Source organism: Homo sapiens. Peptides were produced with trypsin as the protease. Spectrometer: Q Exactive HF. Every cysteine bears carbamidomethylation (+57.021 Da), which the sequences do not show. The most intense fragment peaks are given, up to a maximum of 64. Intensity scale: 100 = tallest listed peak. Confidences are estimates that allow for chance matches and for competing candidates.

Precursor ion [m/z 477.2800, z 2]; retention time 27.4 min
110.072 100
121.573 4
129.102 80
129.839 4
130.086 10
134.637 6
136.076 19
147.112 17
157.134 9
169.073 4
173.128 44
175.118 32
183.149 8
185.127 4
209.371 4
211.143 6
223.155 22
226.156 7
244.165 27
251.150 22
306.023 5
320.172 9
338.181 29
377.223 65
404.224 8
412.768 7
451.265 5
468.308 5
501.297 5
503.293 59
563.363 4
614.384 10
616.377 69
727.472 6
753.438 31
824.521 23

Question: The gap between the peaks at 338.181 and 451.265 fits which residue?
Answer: The gap equals 113.084 and corresponds to leucine or isoleucine (L/I), which has a residue mass of 113.084.

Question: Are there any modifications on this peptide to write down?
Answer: Negative.

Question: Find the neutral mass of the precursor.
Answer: Taking the proton mass 1.00728 off the m/z and then multiplying by 2 gives 952.545 Da.

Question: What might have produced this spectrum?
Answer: SIHLVTQR 99%

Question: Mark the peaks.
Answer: imm(H) = 110.072; a2 = 173.128; y1 = 175.118; int. IH-CO = 223.155; int. IH = 251.150; b3-H2O = 320.172; b3 = 338.181; y6^2 = 377.223; y3 = 404.224; b4 = 451.265; y4 = 503.293; y5 = 616.377; y6 = 753.438

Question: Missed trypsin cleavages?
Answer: There are none.

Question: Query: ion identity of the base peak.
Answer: Assignment for m/z 110.072: imm(H), i.e. the immonium ion of histidine.

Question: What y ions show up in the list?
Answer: y1, y3, y4, y5 and y6.